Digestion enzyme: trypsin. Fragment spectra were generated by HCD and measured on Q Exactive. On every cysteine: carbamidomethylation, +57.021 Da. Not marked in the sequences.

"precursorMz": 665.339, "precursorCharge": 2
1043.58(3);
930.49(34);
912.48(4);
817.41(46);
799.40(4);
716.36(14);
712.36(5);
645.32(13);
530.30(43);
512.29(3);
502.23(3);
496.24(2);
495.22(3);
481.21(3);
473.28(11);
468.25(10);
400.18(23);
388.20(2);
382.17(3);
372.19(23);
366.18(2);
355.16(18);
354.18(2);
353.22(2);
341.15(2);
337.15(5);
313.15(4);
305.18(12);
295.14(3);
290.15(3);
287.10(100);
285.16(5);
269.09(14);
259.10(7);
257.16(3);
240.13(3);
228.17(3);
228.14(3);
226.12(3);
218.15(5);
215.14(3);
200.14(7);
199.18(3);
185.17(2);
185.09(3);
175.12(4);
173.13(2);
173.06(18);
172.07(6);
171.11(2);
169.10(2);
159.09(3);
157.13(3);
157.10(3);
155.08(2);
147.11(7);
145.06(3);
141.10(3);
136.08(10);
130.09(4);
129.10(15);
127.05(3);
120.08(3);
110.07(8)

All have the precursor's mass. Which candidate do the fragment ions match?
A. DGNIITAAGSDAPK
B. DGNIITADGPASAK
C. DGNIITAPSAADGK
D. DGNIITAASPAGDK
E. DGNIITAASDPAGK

Selected: B, DGNIITADGPASAK.

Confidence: 0.99
Peaks accounted for:
| m/z | ion |
|---|---|
| 129.10 | y1-H2O |
| 130.09 | y1-NH3 |
| 141.10 | int PA-CO |
| 145.06 | a2 |
| 147.11 | y1 |
| 155.08 | int GP |
| 169.10 | int PA |
| 172.07 | int GN |
| 173.06 | b2 |
| 200.14 | y2-H2O |
| 215.14 | int IT |
| 218.15 | y2 |
| 226.12 | int GPA |
| 228.14 | int NI |
| 259.10 | a3 |
| 269.09 | b3-H2O |
| 285.16 | int GNI |
| 287.10 | b3 |
| 305.18 | y3 |
| 313.15 | int GPAS |
| 341.15 | int ADGP |
| 372.19 | a4 |
| 382.17 | b4-H2O |
| 400.18 | b4 |
| 473.28 | y5 |
| 496.24 | b5-NH3 |
| 512.29 | y6-H2O |
| 530.30 | y6 |
| 645.32 | y7 |
| 716.36 | y8 |
| 799.40 | y9-H2O |
| 817.41 | y9 |
| 912.48 | y10-H2O |
| 930.49 | y10 |
| 1043.58 | y11 |